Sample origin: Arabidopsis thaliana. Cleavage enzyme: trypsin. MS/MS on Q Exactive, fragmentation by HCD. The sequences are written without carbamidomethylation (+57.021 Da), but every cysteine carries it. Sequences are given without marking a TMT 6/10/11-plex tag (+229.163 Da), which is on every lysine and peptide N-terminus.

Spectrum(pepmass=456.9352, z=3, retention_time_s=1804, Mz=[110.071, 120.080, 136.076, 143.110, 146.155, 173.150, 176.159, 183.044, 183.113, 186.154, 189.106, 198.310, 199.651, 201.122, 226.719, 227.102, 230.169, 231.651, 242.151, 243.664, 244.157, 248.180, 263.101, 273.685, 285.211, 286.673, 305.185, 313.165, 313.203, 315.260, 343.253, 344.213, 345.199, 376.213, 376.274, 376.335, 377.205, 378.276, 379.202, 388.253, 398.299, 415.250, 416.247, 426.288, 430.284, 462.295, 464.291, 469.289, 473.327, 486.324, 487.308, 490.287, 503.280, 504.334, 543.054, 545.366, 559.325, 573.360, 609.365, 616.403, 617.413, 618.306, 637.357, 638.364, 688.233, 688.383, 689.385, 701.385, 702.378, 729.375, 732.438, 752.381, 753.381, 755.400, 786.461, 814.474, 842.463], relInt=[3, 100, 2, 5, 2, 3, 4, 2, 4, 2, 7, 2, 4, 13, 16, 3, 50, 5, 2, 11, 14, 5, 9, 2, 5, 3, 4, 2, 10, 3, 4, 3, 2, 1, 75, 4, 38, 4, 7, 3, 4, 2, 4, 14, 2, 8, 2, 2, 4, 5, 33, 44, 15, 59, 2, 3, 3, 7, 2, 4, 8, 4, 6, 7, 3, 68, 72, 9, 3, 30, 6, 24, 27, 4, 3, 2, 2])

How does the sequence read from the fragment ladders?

The precursor is at m/z 456.9352, its charge is 3+, and its neutral mass is 1367.784 Da.

With water plus a proton (19.018) as the starting point, the y ladder from the C-terminus reads:
y1 376.274: +357.256 = K(+229.16)
y2 504.334: +128.060 = Q
y3 617.413: +113.079 = L/I
y4 732.438: +115.025 = D
Whole peptide (MH+) minus the last y ion: 636.35 = a stretch that the mass alone does not identify

b ladder (N-terminus first), start = proton (1.007):
b1 377.205: +376.198 = M(+15.99) with the terminal +229.16
b2 490.287: +113.082 = L/I
b3 637.357: +147.070 = F
b4 752.381: +115.024 = D
The last b ion falls 598.40 short of MH+ minus water, which corresponds to a stretch that the mass alone does not identify

The matched sequence, M(+15.99)LFDIQK, has a theoretical mass of 1367.789 Da. The ladders do not distinguish L from I.

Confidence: 99%
Peak assignments: 120.080 is imm(F); 230.169 is cleaved tag; 242.151 is internal-IQ; 244.157 is y2-NH3++; 263.101 is internal-FD; 376.274 is y1; 377.205 is b1; 426.288 is b2-CH4SO; 462.295 is a2; 486.324 is y2-H2O; 487.308 is y2-NH3; 490.287 is b2; 504.334 is y2; 573.360 is b3-CH4SO; 609.365 is a3; 617.413 is y3; 637.357 is b3; 688.383 is b4-CH4SO; 732.438 is y4; 752.381 is b4